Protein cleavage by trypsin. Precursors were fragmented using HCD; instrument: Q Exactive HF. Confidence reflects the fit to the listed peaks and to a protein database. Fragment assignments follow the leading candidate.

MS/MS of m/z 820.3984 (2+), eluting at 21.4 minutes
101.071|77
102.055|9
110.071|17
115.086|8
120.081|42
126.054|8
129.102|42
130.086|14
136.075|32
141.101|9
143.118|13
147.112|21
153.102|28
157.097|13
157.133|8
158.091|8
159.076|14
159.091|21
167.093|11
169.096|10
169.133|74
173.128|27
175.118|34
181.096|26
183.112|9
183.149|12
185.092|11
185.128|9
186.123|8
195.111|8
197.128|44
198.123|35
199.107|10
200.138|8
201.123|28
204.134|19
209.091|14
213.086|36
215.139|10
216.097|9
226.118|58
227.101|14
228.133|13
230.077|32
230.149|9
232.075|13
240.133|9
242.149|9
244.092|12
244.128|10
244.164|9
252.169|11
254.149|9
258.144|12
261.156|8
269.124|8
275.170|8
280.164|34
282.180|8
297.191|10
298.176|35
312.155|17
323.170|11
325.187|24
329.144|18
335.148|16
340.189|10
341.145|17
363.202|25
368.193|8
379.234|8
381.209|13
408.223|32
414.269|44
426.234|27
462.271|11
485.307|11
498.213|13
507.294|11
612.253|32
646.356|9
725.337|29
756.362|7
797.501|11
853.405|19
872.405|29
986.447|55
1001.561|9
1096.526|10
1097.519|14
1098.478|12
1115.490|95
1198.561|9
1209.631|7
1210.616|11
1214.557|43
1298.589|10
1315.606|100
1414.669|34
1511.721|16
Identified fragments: 175.118: y1 +R; 335.148: y2 +C[Carbamidomethyl]; 498.213: y3 +Y; 612.253: y4 +N; 725.337: y5 +L; 872.405: y6 +F; 986.447: y7 +N; 1115.490: y8 +E; 1214.557: y9 +V; 1315.606: y10 +T; 1414.669: y11 +V; 1511.721: y12 +P; 756.362: y12^2; 226.118: b2 +[Carbamidomethyl]-AP; 325.187: b3 +V; 426.234: b4 +T; 158.091: y1-NH3; 1298.589: y10-NH3; 408.223: b4-H2O; 507.294: b5-H2O; 101.071: a1; 198.123: a2; 297.191: a3; 169.133: internal PV-CO; 173.128: internal VT-CO; 183.112: internal VT-H2O; 197.128: internal PV; 200.138: internal LN-CO; 201.123: internal VT; 216.097: internal EN-CO; 228.133: internal LN; 244.092: internal EN; 261.156: internal FL; 280.164: internal PVT-H2O; 298.176: internal PVT; 102.055: Imm-E; 120.081: Imm-F; 136.075: Imm-Y
Top candidate: [Carbamidomethyl]-APVTVENFLNYC[Carbamidomethyl]R
Confidence in the match: 75%
Could also be: nothing close
Observed mass: 1638.782 Da